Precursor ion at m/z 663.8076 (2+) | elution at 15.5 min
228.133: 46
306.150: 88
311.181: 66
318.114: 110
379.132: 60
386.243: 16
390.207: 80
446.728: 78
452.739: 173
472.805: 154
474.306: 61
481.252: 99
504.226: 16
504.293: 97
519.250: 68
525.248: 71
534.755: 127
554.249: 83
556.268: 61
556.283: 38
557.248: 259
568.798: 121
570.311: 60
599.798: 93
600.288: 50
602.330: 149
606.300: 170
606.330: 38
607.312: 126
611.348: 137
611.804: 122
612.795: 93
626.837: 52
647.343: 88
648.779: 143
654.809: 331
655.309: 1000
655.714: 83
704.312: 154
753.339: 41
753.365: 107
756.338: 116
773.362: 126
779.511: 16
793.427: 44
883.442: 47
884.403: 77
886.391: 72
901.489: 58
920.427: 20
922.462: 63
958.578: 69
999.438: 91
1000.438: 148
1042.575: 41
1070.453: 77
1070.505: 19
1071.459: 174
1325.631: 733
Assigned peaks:
655.309 → parent-17^2
654.809 → parent-18^2
557.248 → b(5)-17
704.312 → b(6)-17
318.114 → int. ADM
753.365 → y(6)
999.438 → y(8)
390.207 → y(3)
884.403 → y(7)
1070.453 → y(9)
519.250 → y(4)
Interpretation: QKADMFSESQR
Match confidence: high, 99%
Alternative assignments: nothing close
Modifications: none | Formula: C54H87N17O20S | Calculated mass: 1325.6034 Da | Backbone bonds with an ion: 6 of 10 | Observed mass: 1325.601 Da | Order not shown by the fragments: Q1-K2, F6-S7, S9-R11

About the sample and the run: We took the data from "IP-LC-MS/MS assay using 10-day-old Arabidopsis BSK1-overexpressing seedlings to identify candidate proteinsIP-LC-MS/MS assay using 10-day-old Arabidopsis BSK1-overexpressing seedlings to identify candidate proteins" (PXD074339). Sample source (organism): Arabidopsis thaliana. The sample: material: seedlings; time: 10 days; extract: anti-GFP immunoprecipitation. Proteins were proteolysed with trypsin. Instrument = timsTOF Pro; fragmentation = CID.